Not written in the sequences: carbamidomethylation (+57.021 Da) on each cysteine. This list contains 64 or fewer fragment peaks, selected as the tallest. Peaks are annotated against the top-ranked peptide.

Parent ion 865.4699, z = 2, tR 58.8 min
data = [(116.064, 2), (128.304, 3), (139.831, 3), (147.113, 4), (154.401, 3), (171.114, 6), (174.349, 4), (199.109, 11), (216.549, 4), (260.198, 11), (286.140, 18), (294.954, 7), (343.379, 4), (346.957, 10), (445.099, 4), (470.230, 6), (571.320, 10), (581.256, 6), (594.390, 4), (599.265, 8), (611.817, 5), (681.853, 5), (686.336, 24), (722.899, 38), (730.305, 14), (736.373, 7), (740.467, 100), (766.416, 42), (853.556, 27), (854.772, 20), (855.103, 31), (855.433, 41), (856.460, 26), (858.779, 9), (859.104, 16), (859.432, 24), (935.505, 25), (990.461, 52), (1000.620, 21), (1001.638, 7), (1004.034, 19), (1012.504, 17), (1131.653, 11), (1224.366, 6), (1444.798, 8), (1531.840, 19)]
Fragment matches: 147.113 y1; 260.198 y2; 740.467 y7; 853.556 y8; 1000.620 y9; 1131.653 y10; 1444.798 y13; 722.899 y13(2+); 1531.840 y14; 766.416 y14(2+); 199.109 b2; 286.140 b3; 470.230 b5; 599.265 b6; 730.305 b7; 990.461 b9; 581.256 b6-H2O; 171.114 a2; 856.460 precursor-H2O(2+)
Suggested sequence: TPSPSEMFIPANVVLK - probable
Modified residues: none | Precursor mass error: +7.6 ppm | Matched intensity: 57% | Protein: Protein Hikeshi (HIKESHI, Q53FT3) | Observed mass: 1728.925 Da

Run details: This sample is of Homo sapiens origin. Which fragmentation method? HCD.